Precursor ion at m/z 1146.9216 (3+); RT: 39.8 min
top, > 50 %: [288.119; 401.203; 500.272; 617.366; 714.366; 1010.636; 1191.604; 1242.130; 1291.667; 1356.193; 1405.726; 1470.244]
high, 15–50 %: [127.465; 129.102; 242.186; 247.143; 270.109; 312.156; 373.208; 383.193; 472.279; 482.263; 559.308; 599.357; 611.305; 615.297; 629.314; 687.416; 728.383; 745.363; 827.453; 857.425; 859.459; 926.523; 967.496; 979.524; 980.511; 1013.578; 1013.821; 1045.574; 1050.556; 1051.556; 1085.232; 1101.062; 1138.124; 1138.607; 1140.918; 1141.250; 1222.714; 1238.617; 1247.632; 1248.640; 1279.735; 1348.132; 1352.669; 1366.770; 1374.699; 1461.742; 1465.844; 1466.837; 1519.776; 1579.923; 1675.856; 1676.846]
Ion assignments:
* 687.416 = y_7
* 979.524 = y_9
* 1050.556 = y_10
* 1238.617 = y_12
* 1352.669 = y_13
* 745.363 = y_14(2+)
* 1191.604 = y_22(2+)
* 1242.130 = y_23(2+)
* 1291.667 = y_24(2+)
* 1356.193 = y_25(2+)
* 1405.726 = y_26(2+)
* 1470.244 = y_27(2+)
* 1519.776 = y_28(2+)
* 288.119 = b_3
* 401.203 = b_4
* 500.272 = b_5
* 629.314 = b_6
* 728.383 = b_7
* 857.425 = b_8
* 1101.062 = b_20(2+)
* 1461.742 = y_27-NH3(2+)
* 1675.856 = y_31-NH3(2+)
* 270.109 = b_3-H2O
* 383.193 = b_4-H2O
* 482.263 = b_5-H2O
* 611.305 = b_6-H2O
* 373.208 = a_4
* 472.279 = a_5
* 1140.918 = p-H2O(3+)
* 1141.250 = p-NH3(3+)
* 1051.556 = y_10 iso1
Call: ADTLVEVEVTPNRPDLLSHNGMAYELAAISGR 90%
PTMs: none
Monoisotopic mass: 3437.7249 Da
Error: +5.2 ppm
Explained intensity: 57%
Bonds covered: 14 of 31
Protein: Phenylalanine--tRNA ligase beta subunit (pheT, B2UP38)
Taxon: Akkermansia muciniphila
Precursor neutral mass: 3437.743 Da
Order not fixed by the main ion series: A1-T3, P11-S18, G21-M22, Y24-E25, L26-R32
Apparently also in the isolation window: FVLKEPMSLPSPIYMPIDSK, 2+, precursor 1146.60. Ions: b_2 247.143, y_5 559.308, b_5 617.366, b_9 1045.574, y_11 1247.632

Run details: Sample organism: Akkermansia muciniphila ATCC BAA-835. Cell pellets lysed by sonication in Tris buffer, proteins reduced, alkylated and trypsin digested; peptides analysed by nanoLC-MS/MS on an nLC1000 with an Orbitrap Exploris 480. Conditions of this sample: strain: MucT (ATCC BAA-835); material: cells; medium: basal medium; treatment: vehicle control; time: 12 h. Digestion was done with trypsin. How were the spectra acquired? On Orbitrap Exploris 480, using HCD.